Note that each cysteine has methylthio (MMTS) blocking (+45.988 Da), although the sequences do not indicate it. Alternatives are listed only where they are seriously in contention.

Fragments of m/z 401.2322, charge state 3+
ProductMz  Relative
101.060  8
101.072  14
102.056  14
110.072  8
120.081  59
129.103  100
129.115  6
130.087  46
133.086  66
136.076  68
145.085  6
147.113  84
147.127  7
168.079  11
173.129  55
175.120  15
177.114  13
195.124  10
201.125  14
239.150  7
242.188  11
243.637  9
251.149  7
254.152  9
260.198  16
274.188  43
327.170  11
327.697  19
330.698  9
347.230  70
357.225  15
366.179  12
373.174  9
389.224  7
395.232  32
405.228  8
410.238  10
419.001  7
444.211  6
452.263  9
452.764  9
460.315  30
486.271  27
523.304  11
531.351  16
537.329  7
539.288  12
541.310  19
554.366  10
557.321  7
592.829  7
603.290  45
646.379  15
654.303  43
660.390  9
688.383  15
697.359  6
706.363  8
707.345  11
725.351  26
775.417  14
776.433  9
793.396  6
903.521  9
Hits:
* QGIKEDALSLK	almost certain
Mods: none | Formula: C52H92N14O18 | Monoisotopic mass: 1200.6714 Da | Error: +2.8 ppm | Matched intensity: 44% | Bond coverage: 8 of 10 | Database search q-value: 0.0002 | From protein: Mitochondrial outer membrane protein OM45 (OM45, P16547) | Position in protein: 61-71 | Protein's organism: Saccharomyces cerevisiae
Peak labels: y1-H2O = 129.103, y1 = 147.113, y3 = 347.230, y1-NH3 = 130.087, parent-H2O+++ = 395.232, y4 = 460.315, b7-NH3 = 725.351, y2 = 260.198, y5 = 531.351, y6 = 646.379, y7 = 775.417, imm(E) = 102.056, a1 = 101.072, b5-NH3 = 539.288, b6-H2O++ = 327.170, y2-H2O = 242.188, b2-H2O = 168.079, b4-NH3 = 410.238, y8++ iso1 = 452.764, y8++ = 452.263, y8 = 903.521, KED internal = 373.174, KEDA internal = 444.211

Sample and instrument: The analysed material came from Saccharomyces cerevisiae. Recorded for this sample: material: mitochondria; method: Orbitrap Exploris 480, DDA positive mode. The proteins underwent trypsin digestion.